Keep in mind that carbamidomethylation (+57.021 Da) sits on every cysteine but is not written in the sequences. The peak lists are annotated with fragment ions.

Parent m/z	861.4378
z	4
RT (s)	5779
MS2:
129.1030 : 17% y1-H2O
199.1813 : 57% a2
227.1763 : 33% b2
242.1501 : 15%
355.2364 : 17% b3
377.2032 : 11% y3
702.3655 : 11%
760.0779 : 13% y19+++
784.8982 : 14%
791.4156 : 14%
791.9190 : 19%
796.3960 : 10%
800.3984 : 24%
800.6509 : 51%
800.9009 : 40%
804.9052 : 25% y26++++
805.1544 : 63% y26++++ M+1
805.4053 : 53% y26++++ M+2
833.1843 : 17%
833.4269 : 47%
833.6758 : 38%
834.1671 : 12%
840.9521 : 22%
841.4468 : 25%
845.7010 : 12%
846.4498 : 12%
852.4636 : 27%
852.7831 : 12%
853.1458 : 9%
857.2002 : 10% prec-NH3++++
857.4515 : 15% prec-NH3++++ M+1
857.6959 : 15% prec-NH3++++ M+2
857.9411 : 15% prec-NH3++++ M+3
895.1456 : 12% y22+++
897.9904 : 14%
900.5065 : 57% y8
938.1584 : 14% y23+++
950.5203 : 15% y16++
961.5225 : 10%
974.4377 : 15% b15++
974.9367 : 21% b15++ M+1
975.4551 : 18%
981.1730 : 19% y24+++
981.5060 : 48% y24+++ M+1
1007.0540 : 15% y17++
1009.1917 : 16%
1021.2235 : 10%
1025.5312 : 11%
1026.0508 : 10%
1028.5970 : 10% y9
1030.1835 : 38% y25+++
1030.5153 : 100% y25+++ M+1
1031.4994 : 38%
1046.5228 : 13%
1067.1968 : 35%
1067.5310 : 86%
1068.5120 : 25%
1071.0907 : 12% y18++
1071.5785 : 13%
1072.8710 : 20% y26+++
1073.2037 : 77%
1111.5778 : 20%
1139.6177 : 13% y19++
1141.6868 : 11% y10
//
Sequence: ILQM[+15.9949]EEEYIHQLCEDIIQLKPDVVITEK
Certainty: fairly confident, 90%
Precursor error: -5.5 ppm; Backbone bonds with an ion: 14 of 27; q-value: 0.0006; From protein: T-complex protein 1 subunit gamma (Cct3, P80318); Residues: 267-294; Protein's organism: Mus musculus; Order taken from the database: E7-I9, C13-D15, I16-Q18, P21-I25, T26-K28

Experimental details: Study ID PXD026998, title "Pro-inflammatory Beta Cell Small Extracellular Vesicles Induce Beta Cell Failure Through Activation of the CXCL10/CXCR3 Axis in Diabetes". The sample was sourced from Mus musculus. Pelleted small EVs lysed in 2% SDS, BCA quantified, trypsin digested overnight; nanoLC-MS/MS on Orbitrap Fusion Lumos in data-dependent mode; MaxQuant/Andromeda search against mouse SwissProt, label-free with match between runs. Recorded for this sample: strain: MIN6; material: small extracellular vesicles from beta cells; treatment: pro-inflammatory cytokines. Cleaved with trypsin. MS/MS on Orbitrap Fusion Lumos, fragmentation by HCD.